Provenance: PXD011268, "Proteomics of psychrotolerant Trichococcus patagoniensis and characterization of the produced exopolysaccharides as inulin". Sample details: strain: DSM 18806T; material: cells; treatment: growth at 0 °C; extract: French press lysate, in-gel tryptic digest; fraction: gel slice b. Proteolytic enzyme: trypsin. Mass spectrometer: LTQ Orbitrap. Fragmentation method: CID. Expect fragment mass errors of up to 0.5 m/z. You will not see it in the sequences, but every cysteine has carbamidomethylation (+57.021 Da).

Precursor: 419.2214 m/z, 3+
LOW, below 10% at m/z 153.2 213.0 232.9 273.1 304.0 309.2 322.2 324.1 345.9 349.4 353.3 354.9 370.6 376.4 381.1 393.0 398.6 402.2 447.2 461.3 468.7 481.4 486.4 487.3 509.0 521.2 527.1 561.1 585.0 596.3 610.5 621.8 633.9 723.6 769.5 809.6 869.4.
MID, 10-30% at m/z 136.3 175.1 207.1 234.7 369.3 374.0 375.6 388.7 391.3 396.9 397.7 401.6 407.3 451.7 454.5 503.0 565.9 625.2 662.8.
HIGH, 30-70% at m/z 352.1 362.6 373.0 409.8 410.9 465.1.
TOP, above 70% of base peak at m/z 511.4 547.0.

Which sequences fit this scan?
YAIVHANNPEK - probable

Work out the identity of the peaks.
207.1 is a2 | 373.0 is y3 | 447.2 is b4 | 487.3 is y4 | 511.4 is y9^2 | 547.0 is y10^2 | 769.5 is b7 | 809.6 is y7

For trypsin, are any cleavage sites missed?
There are none.

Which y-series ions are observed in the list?
y3, y4, y7, y9 and y10.

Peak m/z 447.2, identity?
m/z 447.2 corresponds to b4, i.e. the first 4 residues (YAIV), charge 1+.

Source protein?
DhaL domain-containing protein (C8U37_1079, A0A2T5ILD7), residues 542 to 552.